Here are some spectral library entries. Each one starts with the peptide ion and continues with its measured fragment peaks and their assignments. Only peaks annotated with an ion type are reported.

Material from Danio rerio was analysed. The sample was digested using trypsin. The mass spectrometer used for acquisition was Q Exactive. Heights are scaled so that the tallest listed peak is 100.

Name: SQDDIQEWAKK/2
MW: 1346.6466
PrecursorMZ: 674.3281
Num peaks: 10
102.055 21 E immonium
129.102 100 y1-H2O
130.086 42 y1-NH3
147.112 72 y1
216.098 46 b2
357.174 23 int(DIQ)
661.366 19 y5
789.429 15 y6
1017.529 19 y8
1132.566 43 y9
Assignment confidence: 99%

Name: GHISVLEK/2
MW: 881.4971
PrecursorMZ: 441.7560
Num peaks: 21
72.081 35 V immonium
84.044 12 E-H2O immonium
84.081 61 K-NH3 immonium
86.097 100 L/I immonium
102.055 20 E immonium
110.071 32 H immonium
129.102 71 y1-H2O
130.086 51 y1-NH3
147.112 78 y1
167.092 33 a2
173.128 14 int(IS-CO)
195.087 92 b2
201.122 11 int(IS)
243.133 10 int(LE)
258.143 20 y2-H2O
276.153 14 y2
308.170 19 b3
389.239 11 y3
476.260 15 b5-H2O
575.338 19 y5
688.419 15 y6
Assignment confidence: 99%